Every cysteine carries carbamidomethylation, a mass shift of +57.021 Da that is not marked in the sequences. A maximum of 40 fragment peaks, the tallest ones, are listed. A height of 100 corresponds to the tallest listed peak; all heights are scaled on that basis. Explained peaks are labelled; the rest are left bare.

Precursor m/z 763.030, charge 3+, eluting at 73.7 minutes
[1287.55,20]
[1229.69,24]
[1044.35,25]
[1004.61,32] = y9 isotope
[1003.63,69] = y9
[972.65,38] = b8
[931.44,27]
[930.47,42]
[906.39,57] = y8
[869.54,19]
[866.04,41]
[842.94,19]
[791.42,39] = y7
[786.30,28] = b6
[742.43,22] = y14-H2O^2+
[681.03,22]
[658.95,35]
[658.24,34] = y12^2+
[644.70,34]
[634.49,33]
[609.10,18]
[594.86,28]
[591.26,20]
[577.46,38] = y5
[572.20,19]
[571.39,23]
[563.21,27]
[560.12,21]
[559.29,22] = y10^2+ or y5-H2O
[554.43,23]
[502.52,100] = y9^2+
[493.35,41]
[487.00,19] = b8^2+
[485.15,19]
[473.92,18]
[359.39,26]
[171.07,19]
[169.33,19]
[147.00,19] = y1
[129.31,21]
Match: FDHCLLGEPTNPDTLGEMIK
Assignment confidence: near certain, 99%
Also possible: n/a
PTMs: only the fixed ones | Formula: C99H155N25O33S2 | Share of listed intensity explained: 43% | Bond coverage: 7 of 19 | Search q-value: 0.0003 | From protein: Succinyl-diaminopimelate desuccinylase (dapE, A9W376) | Residues: 163-182 | Taxon: Methylorubrum extorquens | Measured neutral mass: 2286.068 Da

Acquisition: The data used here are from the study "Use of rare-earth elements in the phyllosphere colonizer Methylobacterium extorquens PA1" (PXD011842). The biological material was derived from Methylorubrum extorquens PA1. Recorded for this sample: strain: PA1; material: bacterial cells. Proteins were subjected to digestion with trypsin. Mass spectrometer: Orbitrap Fusion. Fragmentation method: HCD. Fragment masses are of low resolution, good to about 0.5 m/z.